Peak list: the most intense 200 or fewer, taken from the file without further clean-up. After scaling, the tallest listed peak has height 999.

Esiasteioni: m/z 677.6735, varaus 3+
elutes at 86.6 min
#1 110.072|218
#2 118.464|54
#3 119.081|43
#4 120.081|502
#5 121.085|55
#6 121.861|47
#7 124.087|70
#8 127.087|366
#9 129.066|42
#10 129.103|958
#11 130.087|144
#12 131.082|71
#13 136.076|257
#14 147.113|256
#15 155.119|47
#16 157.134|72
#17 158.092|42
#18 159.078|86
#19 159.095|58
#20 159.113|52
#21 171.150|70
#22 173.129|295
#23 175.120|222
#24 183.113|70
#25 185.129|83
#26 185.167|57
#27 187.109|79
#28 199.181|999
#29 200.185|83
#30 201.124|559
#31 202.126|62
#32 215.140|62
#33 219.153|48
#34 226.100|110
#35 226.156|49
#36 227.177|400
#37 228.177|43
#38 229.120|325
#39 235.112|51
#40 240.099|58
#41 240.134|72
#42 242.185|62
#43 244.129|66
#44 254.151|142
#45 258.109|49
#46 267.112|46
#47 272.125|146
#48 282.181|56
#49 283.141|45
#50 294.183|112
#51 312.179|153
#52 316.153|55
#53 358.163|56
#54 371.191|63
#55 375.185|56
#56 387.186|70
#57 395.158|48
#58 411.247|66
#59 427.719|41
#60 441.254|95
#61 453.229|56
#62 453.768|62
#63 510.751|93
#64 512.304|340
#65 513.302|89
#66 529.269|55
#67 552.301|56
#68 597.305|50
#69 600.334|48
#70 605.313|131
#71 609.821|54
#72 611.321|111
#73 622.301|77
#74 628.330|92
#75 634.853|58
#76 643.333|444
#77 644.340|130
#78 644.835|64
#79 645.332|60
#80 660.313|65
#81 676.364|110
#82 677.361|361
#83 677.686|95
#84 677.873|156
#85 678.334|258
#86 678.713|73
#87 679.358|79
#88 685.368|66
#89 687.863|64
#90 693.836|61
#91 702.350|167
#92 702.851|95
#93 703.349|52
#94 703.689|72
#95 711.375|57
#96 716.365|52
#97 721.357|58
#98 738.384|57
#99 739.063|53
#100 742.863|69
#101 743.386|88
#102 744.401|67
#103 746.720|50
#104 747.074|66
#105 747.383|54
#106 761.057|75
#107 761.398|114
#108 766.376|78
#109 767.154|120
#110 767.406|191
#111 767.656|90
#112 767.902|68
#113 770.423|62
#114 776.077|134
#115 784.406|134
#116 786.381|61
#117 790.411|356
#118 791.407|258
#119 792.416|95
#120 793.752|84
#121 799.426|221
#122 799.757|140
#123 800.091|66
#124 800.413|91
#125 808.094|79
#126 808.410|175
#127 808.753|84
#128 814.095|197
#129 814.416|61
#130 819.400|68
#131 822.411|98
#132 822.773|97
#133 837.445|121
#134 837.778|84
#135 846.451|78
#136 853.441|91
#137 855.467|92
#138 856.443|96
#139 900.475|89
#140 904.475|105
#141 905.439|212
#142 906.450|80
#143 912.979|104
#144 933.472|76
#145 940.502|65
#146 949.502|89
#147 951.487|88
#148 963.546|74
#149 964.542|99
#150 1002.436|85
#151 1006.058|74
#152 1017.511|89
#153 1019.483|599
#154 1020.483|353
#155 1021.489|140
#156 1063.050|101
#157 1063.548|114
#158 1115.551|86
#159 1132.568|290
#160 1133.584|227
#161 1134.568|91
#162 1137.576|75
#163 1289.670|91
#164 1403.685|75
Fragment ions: 110.072: imm. H, 120.081: imm. F, 121.085: imm. F M+1, 158.092: y1-NH3, 175.120: y1, 201.124: a2, 202.126: a2 M+1, 229.120: b2, 272.125: int VDG, 312.179: y2, 358.163: b3, 387.186: y6-NH3 2+, 411.247: y3, 453.229: y7 2+, 512.304: y4, 529.269: b4, 628.330: b5, 643.333: y5, 644.340: y5 M+1, 693.836: y12-NH3 2+, 702.350: y12 2+, 702.851: y12 2+ M+1, 703.349: y12 2+ M+2, 742.863: y13-H2O 2+, 790.411: y6, 791.407: y6 M+1, 792.416: y6 M+2, 837.445: y14 2+, 905.439: y7, 906.450: y7 M+1, 1002.436: y8-NH3, 1019.483: y8, 1020.483: y8 M+1, 1021.489: y8 M+2, 1115.551: y9-NH3, 1132.568: y9, 1403.685: y12
Rank 1: VEEK[Carbamyl]VDGVINDFMTVHR (85%) / [Carbamyl]-VEEKVDGVINDFMTVHR (5%)
The peaks do not settle the modification site.
Molecular formula: C87H139N25O29S; Precursor error: +4.7 ppm; Backbone bonds with an ion: 13 of 16; Protein: Phospholipase A2 inhibitor alpha-like protein (LOC110083680, A0A6J0UB20); Organism: Pogona vitticeps

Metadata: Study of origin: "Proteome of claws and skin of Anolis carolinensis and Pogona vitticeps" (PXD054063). Species in the dataset: Anolis carolinensis and Pogona vitticeps. Recorded for this sample: material: back skin. Protease for the digest: trypsin. Instrument: Orbitrap Exploris 480; fragmentation: HCD.